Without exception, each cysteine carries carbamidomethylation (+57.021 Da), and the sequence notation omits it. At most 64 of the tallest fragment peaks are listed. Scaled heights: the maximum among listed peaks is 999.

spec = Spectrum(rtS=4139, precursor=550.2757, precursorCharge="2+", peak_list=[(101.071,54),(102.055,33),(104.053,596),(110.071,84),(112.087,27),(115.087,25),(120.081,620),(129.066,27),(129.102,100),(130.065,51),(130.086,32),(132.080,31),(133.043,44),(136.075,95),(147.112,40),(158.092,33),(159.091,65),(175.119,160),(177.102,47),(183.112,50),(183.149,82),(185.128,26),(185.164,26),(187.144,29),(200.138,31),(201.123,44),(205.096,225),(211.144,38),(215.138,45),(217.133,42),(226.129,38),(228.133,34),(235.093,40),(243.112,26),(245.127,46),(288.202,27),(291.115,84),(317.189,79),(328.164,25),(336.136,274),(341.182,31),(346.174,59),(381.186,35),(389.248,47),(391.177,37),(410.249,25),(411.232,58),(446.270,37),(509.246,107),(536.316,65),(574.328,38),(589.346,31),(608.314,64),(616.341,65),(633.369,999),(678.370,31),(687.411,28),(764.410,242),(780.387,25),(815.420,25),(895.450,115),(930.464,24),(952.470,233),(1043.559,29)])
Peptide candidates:
- FGMMPFTLR 99%
Molecular formula: C51H78N12O11S2
Theoretical neutral mass: 1098.5354 Da
Precursor error: +1.3 ppm
Intensity explained: 69%
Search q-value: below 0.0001
Stretches of unproven order: none
Assigned peaks: imm M 104.053; imm R-NH3 112.087; imm F 120.081; y1-NH3 158.092; y1 175.119; a2 177.102; int TL-CO 187.144; b2 205.096; int TL 215.138; int PF-CO 217.133; int PF 245.127; y2 288.202; y5^2 317.189; int PFT-H2O 328.164; b3 336.136; int PFT 346.174; y3 389.248; y4 536.316; y5-NH3 616.341; y5 633.369; y6 764.410; y7 895.450; y8 952.470

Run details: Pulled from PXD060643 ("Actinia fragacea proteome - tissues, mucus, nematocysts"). The biological source of the sample is Actinia fragacea. Proteins were subjected to digestion with trypsin. Instrument: Q Exactive HF.